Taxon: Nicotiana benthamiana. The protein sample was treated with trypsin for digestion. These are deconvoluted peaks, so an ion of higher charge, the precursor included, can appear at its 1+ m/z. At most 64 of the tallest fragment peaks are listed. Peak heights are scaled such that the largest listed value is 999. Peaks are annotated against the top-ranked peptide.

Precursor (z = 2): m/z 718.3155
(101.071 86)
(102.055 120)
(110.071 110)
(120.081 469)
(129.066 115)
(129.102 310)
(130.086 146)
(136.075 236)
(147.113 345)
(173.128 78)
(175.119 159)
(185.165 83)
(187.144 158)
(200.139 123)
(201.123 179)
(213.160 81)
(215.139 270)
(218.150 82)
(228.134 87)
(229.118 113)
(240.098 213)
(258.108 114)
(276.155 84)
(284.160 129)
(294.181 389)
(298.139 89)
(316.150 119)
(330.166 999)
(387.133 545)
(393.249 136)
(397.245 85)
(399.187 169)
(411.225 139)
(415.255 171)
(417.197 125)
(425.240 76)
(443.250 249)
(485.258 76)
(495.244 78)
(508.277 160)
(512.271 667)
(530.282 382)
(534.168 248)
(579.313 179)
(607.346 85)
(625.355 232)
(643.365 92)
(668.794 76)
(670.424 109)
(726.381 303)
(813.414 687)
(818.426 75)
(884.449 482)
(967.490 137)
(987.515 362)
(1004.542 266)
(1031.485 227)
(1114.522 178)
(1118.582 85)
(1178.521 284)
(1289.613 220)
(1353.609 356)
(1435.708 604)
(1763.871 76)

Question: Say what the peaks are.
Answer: 147.113 [y1] | 294.181 [y2] | 393.249 [y3] | 508.277 [y4] | 579.313 [y5] | 726.381 [y6] | 813.414 [y7] | 884.449 [y8] | 1031.485 [y9] | 1178.521 [y10] | 258.108 [b2] | 129.102 [y1-18] | 130.086 [y1-17] | 967.490 [y9-64] | 1114.522 [y10-64] | 240.098 [b2-18] | 387.133 [b3-18] | 534.168 [b4-18] | 102.055 [a1] | 101.071 [imm. Q] | 120.081 [imm. F]

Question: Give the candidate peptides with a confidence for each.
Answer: EQM[Oxidation]M[Oxidation]ASFADVFK
P(correct): 99%